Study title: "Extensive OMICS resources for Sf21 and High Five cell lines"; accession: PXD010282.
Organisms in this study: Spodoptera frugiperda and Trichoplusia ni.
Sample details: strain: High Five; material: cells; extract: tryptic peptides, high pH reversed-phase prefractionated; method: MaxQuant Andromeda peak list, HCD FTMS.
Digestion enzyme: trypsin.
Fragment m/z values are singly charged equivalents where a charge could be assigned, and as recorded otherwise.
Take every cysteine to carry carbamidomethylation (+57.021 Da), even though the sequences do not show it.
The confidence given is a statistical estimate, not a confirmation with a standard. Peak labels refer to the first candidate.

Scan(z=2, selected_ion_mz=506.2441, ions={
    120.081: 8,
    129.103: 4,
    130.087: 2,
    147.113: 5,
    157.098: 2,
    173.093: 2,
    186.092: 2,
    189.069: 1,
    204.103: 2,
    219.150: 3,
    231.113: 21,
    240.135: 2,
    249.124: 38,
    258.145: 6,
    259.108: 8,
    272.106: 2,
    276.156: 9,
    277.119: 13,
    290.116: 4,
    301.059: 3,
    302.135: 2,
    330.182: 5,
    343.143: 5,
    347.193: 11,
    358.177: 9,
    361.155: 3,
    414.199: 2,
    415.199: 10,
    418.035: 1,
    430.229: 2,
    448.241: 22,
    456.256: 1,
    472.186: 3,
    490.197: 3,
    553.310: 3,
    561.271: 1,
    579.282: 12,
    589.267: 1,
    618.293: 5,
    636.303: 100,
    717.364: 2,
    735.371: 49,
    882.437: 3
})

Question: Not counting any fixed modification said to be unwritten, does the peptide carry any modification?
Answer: No, none.

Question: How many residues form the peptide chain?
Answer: 9 amino acid residues.

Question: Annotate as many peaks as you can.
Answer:
y(1)	147.113
y(2)	276.156
y(3)	347.193
y(4)	448.241
y(5)	579.282
y(6)	636.303
y(7)	735.371
y(8)	882.437
b(2)	277.119
y(1)-H2O	129.103
y(1)-NH3	130.087
y(2)-H2O	258.145
y(4)-H2O	430.229
y(5)-H2O	561.271
y(6)-H2O	618.293
y(7)-H2O	717.364
b(2)-H2O	259.108
b(3)-H2O	358.177
b(4)-H2O	415.199
a(2)	249.124
internal-VG	157.098
internal-TA	173.093
internal-GM	189.069
internal-GMT-H2O	272.106
internal-GMT	290.116
internal-TAE	302.135
internal-GMTA	361.155
Imm-F	120.081

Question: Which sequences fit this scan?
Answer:
  EFVGMTAEK: 0.99